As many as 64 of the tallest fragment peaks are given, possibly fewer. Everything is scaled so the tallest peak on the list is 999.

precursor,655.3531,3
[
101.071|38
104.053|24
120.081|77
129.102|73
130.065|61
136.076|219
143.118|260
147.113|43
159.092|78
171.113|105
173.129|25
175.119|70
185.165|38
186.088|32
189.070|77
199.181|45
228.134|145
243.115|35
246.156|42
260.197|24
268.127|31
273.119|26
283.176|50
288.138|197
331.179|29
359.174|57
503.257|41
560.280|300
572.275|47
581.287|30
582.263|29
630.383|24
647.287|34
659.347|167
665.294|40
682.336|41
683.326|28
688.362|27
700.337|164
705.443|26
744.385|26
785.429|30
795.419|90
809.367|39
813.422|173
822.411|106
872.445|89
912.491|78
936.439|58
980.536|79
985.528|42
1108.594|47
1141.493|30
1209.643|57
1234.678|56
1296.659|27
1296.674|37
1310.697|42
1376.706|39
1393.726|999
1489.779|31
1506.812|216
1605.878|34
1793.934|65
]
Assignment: AVGMVIPSTQGKLTGMAFR (high)
Theoretical neutral mass: 1963.0383 Da
Mass error: -0.4 ppm
Bond coverage: 13 of 18
Order not fixed by the main ion series: A1-V2, G11-K12, G15-F18
Assignments: 101.071 (immonium Q), 104.053 (immonium M), 120.081 (immonium F), 143.118 (a2), 171.113 (b2), 175.119 (y1), 186.088 (internal QG), 189.070 (internal GM), 228.134 (b3), 288.138 (internal VGM), 331.179 (a4), 359.174 (b4), 581.287 (y5), 682.336 (y6), 688.362 (y13-H2O^2), 795.419 (y7), 813.422 (b17-NH3^2), 980.536 (y9), 1108.594 (y10), 1209.643 (y11), 1296.674 (y12), 1376.706 (y13-NH3), 1393.726 (y13), 1489.779 (y14-NH3), 1506.812 (y14), 1605.878 (y15), 1793.934 (y17)

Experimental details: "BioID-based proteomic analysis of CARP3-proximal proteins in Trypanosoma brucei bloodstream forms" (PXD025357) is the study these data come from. Sample: Trypanosoma brucei. Sample details: material: cells; time: bloodstream form. The digest was prepared with trypsin. The instrument in this experiment was Q Exactive. These are deconvoluted peaks, so an ion of higher charge, the precursor included, can appear at its 1+ m/z.